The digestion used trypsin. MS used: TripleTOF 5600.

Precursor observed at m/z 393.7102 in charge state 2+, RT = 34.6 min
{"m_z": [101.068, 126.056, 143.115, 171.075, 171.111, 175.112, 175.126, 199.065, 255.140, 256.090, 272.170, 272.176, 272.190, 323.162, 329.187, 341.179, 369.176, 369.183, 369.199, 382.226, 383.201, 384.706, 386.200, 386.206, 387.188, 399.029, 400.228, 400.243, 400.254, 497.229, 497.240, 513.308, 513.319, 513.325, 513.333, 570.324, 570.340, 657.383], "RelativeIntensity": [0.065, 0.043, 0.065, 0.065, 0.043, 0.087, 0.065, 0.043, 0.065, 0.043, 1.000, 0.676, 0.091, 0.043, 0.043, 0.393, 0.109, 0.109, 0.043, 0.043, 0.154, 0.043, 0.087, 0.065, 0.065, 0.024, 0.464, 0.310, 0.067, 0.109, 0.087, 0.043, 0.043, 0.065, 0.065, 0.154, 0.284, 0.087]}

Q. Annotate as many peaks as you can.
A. int GL at 171.111 | b3-H2O at 256.090 | y2 at 272.170 | y6++ at 329.187 | b4-H2O at 369.176 | y3-NH3 at 383.201 | p-H2O++ at 384.706 | int SGLQ at 386.206 | b4 at 387.188 | y3 at 400.228 | b5-H2O at 497.240 | y4 at 513.319 | y5 at 570.340

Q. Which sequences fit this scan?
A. ESGLQPR
Chance of being right: 99%

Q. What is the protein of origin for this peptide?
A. phosphoenolpyruvate carboxykinase (ATP) (CHLRE_02g141400v5, A8J0N7), residues 65 to 71.